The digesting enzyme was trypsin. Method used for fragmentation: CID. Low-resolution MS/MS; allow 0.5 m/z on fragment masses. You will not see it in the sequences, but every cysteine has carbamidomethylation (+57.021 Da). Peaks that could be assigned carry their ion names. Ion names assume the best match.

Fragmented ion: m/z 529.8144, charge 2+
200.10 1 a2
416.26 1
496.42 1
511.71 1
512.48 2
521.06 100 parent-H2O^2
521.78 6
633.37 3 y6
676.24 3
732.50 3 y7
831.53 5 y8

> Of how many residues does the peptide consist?
Length: 10 residues.

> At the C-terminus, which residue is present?
That is lysine (K).

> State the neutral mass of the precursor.
That works out to 1057.614 Da: (m/z − 1.00728) × 2.

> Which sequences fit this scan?
QVVVHINGGK(+8), 99%

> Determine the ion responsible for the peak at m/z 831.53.
The signal at m/z 831.53 corresponds to y8, namely the last 8 residues (VVHINGGK), charge 1+.

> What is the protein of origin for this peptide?
Small ribosomal subunit protein bS1 (rpsA, Q99U14), residues 30 to 39.